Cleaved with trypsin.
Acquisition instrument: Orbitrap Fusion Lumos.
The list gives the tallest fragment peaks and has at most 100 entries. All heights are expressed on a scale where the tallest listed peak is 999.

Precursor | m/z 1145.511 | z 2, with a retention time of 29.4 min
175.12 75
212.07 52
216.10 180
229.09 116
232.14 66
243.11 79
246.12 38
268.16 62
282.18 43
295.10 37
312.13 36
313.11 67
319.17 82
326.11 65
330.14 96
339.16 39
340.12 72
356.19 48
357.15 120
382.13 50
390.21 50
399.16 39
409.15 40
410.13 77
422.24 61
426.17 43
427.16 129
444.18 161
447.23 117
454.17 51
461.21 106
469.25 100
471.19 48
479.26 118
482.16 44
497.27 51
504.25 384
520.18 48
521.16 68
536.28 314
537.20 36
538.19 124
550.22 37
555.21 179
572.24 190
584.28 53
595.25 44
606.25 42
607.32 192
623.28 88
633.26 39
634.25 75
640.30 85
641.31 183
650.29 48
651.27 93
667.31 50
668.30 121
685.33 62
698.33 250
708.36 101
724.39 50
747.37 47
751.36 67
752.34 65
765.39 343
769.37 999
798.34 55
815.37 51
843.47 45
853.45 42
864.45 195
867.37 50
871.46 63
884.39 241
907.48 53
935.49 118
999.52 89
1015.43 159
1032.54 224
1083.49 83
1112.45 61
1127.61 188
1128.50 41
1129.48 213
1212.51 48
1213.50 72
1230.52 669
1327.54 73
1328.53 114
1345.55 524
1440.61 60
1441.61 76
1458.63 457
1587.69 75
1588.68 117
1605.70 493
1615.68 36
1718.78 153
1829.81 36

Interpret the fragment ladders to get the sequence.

The precursor m/z of 1145.511 at charge 2+ translates to a neutral mass of 2289.007 Da.

y ladder from the C-terminus, baseline water + proton = 19.018:
y1 175.12: +156.10 = R
y2 232.14: +57.02 = G
y3 319.17: +87.03 = S
y4 390.21: +71.04 = A
y5 447.23: +57.02 = G
y6 504.25: +57.02 = G
y7 641.31: +137.06 = H
y8 698.33: +57.02 = G
y9 769.37: +71.04 = A
y10 884.39: +115.02 = D
y11 1015.43: +131.04 = M
y12 1129.48: +114.05 = N
y13 1230.52: +101.04 = T
y14 1345.55: +115.03 = D
y15 1458.63: +113.08 = L/I
y16 1605.70: +147.07 = F
y17 1718.78: +113.08 = L/I
Gap from the last y ion to MH+: 571.23 = an unassigned stretch

In the b series, reading runs from the N-terminus and begins at a proton (1.007):
b2 216.10: +215.09 = possibly N + T, or Q + S
b3 330.14: +114.04 = N
b4 444.18: +114.04 = N
b5 572.24: +128.06 = Q
b6 685.33: +113.09 = L/I

These singly charged ions give only part of the sequence: <gap 215.09>NNQLFLDTNMDAGHGGASGR. Read L as L or I.

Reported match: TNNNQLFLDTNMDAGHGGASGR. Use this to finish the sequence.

215.09 = TN (calculated 215.091)
Calculated mass 2289.019 Da; observed 2289.007 Da.

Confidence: high
Fragment annotation: 175.12 -> y1 | 216.10 -> b2 | 229.09 -> NN internal | 232.14 -> y2 | 243.11 -> NQ internal | 312.13 -> b3-H2O | 313.11 -> b3-NH3 | 319.17 -> y3 | 330.14 -> b3 | 356.19 -> NQL internal | 357.15 -> NNQ internal | 390.21 -> y4 | 426.17 -> b4-H2O | 427.16 -> b4-NH3 | 444.18 -> b4 | 447.23 -> y5 | 471.19 -> NNNQ internal | 504.25 -> y6 | 555.21 -> b5-NH3 | 572.24 -> b5 | 641.31 -> y7 | 667.31 -> b6-H2O | 668.30 -> b6-NH3 | 685.33 -> b6 | 698.33 -> y8 | 751.36 -> y9-H2O | 752.34 -> y9-NH3 | 769.37 -> y9 | 815.37 -> b7-NH3 | 867.37 -> y10-NH3 | 884.39 -> y10 | 1015.43 -> y11 | 1112.45 -> y12-NH3 | 1129.48 -> y12 | 1212.51 -> y13-H2O | 1213.50 -> y13-NH3 | 1230.52 -> y13 | 1327.54 -> y14-H2O | 1328.53 -> y14-NH3 | 1345.55 -> y14 | 1440.61 -> y15-H2O | 1441.61 -> y15-NH3 | 1458.63 -> y15 | 1587.69 -> y16-H2O | 1588.68 -> y16-NH3 | 1605.70 -> y16 | 1718.78 -> y17 | 1829.81 -> y18-NH3